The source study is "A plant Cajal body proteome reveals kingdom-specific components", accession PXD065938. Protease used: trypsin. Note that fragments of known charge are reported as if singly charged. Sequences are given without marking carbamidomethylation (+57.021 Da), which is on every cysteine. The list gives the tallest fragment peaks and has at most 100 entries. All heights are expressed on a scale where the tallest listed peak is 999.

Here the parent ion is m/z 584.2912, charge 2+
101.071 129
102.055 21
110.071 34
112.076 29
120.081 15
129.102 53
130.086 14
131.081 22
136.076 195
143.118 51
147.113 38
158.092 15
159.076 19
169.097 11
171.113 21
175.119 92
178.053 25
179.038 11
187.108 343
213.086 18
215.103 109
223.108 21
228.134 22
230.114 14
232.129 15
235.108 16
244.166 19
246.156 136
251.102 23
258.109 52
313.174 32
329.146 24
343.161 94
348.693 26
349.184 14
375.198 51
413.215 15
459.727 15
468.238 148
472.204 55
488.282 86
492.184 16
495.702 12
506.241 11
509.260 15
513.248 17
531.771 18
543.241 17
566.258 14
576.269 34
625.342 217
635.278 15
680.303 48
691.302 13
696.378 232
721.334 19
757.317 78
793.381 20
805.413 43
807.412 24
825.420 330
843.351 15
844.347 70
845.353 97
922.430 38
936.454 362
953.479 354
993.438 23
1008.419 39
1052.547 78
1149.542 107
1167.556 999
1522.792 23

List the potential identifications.
DVQEAHLEAR
Match confidence: 99%
Other candidates: none

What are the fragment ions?
175.119 y1, 246.156 y2, 375.198 y3, 488.282 y4, 625.342 y5, 313.174 y5++, 696.378 y6, 348.693 y6++, 825.420 y7, 413.215 y7++, 953.479 y8, 1052.547 y9, 215.103 b2, 343.161 b3, 472.204 b4, 543.241 b5, 680.303 b6, 793.381 b7, 922.430 b8, 158.092 y1-NH3, 807.412 y7-H2O, 936.454 y8-NH3, 468.238 y8-H2O++, 187.108 a2, 228.134 VQ internal, 230.114 QE-CO internal, 258.109 QE internal, 329.146 QEA internal, 101.071 imm(Q), 102.055 imm(E), 110.071 imm(H)

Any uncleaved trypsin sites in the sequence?
No missed cleavages.

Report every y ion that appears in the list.
y1, y2, y3, y4, y5, y6, y7, y8 and y9.

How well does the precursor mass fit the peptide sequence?
By calculation the m/z is 584.2913, which means an error of -0.1 ppm.

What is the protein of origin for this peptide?
Protein FLX-like 4 (LOC107794459, A0A1S4A768, Nicotiana tabacum), residues 122 to 131.